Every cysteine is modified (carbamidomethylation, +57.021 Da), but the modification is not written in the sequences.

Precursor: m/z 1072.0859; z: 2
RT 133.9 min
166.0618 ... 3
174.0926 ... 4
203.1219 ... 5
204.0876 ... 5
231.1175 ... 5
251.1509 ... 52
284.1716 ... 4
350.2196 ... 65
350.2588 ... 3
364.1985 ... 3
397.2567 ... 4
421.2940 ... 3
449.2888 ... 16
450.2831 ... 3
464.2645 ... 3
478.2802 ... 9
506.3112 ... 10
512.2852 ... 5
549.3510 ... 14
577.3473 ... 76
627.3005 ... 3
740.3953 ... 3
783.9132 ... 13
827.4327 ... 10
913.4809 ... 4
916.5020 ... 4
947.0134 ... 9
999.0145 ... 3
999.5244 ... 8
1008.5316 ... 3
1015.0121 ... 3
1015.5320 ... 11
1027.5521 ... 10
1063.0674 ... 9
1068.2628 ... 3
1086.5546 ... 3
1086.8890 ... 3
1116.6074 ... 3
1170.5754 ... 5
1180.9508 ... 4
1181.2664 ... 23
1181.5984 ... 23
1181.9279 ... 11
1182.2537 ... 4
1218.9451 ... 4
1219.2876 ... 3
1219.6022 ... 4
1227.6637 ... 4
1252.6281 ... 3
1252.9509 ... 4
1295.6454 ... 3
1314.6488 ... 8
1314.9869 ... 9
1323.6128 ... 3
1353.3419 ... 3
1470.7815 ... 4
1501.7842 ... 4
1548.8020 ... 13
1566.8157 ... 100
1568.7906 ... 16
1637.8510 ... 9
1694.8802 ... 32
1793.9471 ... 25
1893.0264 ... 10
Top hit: LHVVGAPGGQSLSLSLDDLHK
Conf.: good, 90%
PTMs: none
Formula: C94H155N27O30
Matched intensity: 70%
Source protein: Sulfite oxidase, mitochondrial (Suox, Q8R086)
Protein positions: 233-253
Organism: Mus musculus
Precursor neutral mass: 2142.157 Da
Residues the ladder does not order: P7-Q10, S11-L12, S13-L14, L16-D17, H20-K21
Fragment matches: y2 284.17, y3 397.26, y4 512.29, y6 740.40, y7 827.43, y9 1027.55, y11 1227.66, y15 1566.82, y15²⁺ 783.91, y16 1637.85, y17 1694.88, y18 1793.95, y19 1893.03, y19²⁺ 947.01, y20²⁺ 1015.53, b2 251.15, b3 350.22, b4 449.29, b5 506.31, b6 577.35, b10 916.50, b12 1116.61, y15-H2O 1548.80, a4 421.29, a6 549.35, precursor-H2O²⁺ 1063.07

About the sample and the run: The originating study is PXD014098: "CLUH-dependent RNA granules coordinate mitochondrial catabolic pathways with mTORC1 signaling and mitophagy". Biological source: Mus musculus. The sample: material: primary hepatocytes; genotype: liver-specific Cluh knockout. Digestion of the proteins employed trypsin. Spectra from Q Exactive, fragmentation method HCD.